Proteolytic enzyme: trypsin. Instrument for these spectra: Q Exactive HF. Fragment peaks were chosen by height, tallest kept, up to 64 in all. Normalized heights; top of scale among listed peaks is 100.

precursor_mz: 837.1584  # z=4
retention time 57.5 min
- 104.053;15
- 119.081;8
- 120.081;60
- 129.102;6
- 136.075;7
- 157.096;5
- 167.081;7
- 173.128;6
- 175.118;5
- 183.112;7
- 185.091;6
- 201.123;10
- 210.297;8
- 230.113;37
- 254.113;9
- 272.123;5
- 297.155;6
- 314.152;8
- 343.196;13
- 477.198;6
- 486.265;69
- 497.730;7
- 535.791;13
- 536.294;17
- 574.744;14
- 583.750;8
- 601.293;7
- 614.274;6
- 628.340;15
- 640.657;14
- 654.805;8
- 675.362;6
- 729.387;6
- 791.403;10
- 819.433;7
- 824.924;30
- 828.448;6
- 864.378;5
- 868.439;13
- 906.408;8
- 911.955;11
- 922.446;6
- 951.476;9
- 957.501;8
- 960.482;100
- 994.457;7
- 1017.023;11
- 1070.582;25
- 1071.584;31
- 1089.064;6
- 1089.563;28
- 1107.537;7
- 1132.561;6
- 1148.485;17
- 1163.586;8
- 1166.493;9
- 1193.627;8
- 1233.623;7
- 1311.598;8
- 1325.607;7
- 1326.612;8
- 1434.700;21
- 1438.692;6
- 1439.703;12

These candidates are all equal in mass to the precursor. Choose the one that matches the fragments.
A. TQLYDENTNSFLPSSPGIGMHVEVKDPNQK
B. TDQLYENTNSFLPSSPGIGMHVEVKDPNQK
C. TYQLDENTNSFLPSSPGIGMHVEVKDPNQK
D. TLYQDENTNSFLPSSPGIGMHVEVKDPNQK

Choose A, TQLYDENTNSFLPSSPGIGMHVEVKDPNQK. Matched b and y ions by option: 16 for A, 14 for B, 14 for C and 14 for D.

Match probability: 99%
Marked peaks: 486.265 y4+ | 601.293 y5+ | 729.387 y6+ | 828.448 y7+ | 957.501 y8+ | 1193.627 y10+ | 824.924 y15++ | 868.439 y16++ | 911.955 y17++ | 960.482 y18++ | 640.657 y18+++ | 1017.023 y19++ | 230.113 b2+ | 343.196 b3+ | 864.378 b7+ | 1166.493 b10+ | 129.102 y1-H2O+ | 951.476 y18-H2O++ | 1148.485 b10-H2O+ | 157.096 internal PS-CO | 167.081 internal PS-H2O | 185.091 internal PS | 254.113 internal PSS-H2O | 272.123 internal PSS | 104.053 imm M | 120.081 imm F | 136.075 imm Y
Likely interfering peptide: VTMPDGRPENEVIPAQVAETLNK [z=3] - 201.123 b2+ | 675.362 y6+ | 1070.582 y10+ | 1325.607 b12+ | 1438.692 b13+